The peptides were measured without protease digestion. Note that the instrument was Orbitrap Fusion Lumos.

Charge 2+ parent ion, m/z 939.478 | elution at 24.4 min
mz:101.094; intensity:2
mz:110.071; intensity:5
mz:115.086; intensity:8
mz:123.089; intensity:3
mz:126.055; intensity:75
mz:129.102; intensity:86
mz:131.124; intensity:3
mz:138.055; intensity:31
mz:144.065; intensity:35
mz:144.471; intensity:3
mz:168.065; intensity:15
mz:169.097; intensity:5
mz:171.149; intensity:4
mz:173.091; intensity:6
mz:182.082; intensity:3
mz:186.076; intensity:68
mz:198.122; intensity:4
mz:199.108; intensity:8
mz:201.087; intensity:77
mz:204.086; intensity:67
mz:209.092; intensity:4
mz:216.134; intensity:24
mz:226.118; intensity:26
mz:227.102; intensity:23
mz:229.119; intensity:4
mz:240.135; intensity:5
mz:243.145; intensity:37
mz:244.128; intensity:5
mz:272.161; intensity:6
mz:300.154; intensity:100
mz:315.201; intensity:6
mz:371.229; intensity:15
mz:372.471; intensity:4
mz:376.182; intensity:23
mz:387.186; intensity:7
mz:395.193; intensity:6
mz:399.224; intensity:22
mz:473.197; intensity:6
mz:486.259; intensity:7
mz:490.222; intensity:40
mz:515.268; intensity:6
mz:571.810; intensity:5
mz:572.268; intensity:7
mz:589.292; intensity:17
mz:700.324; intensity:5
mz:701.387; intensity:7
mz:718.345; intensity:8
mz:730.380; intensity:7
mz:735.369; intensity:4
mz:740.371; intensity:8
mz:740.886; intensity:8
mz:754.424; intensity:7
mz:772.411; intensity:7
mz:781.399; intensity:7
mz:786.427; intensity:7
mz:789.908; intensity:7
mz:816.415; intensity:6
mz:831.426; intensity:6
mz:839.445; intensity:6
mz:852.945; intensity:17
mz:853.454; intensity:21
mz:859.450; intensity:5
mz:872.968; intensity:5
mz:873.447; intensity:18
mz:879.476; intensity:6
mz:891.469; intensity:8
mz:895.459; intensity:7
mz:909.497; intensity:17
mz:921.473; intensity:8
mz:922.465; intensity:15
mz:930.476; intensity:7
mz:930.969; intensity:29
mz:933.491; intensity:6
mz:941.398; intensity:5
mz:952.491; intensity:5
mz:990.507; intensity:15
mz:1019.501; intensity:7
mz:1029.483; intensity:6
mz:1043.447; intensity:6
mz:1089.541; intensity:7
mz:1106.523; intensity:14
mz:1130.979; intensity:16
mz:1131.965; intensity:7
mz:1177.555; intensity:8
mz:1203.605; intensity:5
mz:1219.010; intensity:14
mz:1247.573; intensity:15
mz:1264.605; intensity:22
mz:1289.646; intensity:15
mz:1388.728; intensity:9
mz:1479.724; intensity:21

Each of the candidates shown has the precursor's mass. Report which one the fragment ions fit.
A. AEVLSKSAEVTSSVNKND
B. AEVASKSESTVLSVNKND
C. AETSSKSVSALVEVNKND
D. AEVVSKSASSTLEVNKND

D; AEVVSKSASSTLEVNKND.

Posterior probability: 0.99
Peak assignments: 300.154 b3, 201.087 b2, 490.222 y4, 243.145 internal NK, 930.969 p-NH3(2+), 216.134 internal SK, 376.182 y3, 399.224 b4, 1264.605 y12, 1479.724 y14, 589.292 y5, 371.229 a4, 1289.646 b13, 1247.573 y12-NH3, 1106.523 y10, 1388.728 b14, 718.345 y6, 1177.555 y11, 740.371 y14(2+), 789.908 y15(2+), 772.411 b8, 701.387 b7, 486.259 b5, 754.424 b8-H2O, 572.268 y5-NH3, 895.459 y17-NH3(2+), 930.476 p-H2O(2+), 1019.501 y9, 781.399 y15-NH3(2+), 173.091 a2, 473.197 y4-NH3, 515.268 b11-H2O(2+), 272.161 a3, 831.426 y7, 839.445 y16(2+), 315.201 internal VSK, 872.968 b17(2+), 700.324 y6-H2O, 571.810 b12-H2O(2+), 859.450 b9, 229.119 internal EV, 198.122 internal SK-H2O